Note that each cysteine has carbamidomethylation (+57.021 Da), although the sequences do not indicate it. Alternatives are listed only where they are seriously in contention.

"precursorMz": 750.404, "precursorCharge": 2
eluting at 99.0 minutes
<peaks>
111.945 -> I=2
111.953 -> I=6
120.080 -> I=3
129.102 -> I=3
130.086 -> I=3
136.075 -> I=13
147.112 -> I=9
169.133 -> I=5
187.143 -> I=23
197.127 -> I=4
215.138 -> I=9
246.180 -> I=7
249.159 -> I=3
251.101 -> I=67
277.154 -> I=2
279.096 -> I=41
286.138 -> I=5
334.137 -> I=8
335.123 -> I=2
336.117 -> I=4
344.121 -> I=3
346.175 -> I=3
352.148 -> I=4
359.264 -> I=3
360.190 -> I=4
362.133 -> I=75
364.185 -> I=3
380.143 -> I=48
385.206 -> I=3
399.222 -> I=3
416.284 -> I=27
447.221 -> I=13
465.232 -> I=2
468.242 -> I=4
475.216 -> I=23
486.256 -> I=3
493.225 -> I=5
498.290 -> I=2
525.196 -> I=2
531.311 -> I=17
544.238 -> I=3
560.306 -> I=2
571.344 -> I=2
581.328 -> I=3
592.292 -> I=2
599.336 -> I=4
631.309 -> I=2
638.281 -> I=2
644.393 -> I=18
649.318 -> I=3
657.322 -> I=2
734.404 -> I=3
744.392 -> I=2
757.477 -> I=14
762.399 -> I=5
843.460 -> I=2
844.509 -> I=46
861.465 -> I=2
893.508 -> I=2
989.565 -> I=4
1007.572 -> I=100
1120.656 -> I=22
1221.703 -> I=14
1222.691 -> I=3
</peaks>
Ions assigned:
y1-H2O	129.102
y1-NH3	130.086
immonium Y	136.075
y1	147.112
internal TI-CO	187.143
internal TI-H2O	197.127
internal TI	215.138
y2	246.180
internal IY-CO	249.159
a2	251.101
internal IY	277.154
b2	279.096
internal IDG	286.138
internal IYS-H2O	346.175
a3	352.148
y3	359.264
b3-H2O	362.133
internal IYS	364.185
b3	380.143
internal DGLV	385.206
internal LIDG	399.222
y4	416.284
a4	465.232
b4-H2O	475.216
b4	493.225
y5	531.311
b5-H2O	638.281
y6	644.393
y7	757.477
y8	844.509
y9-H2O	989.565
y9	1007.572
y10	1120.656
y11	1221.703
Ranking:
1. DYTIYSLIDGLVK - confident, 99%
PTMs: none
Elemental formula: C70H110N14O22
Theoretical neutral mass: 1498.7919 Da
Matched intensity: 86%
Bond coverage: 11 of 12
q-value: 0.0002
Neutral mass: 1498.793 Da
Residues whose order the peaks leave open: D1-Y2

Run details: Sample source (organism): Marchantia polymorpha. Conditions of this sample: run type: fraction series; material: thallus with rhizoids; pooled conditions: Tak-1, Tak-2, Mpfer-1, Mpmri-1; extract: strong cation exchange fractionation; fraction: SCX fraction 5. Proteins were proteolysed with trypsin. Which instrument and fragmentation? Q Exactive Plus and HCD.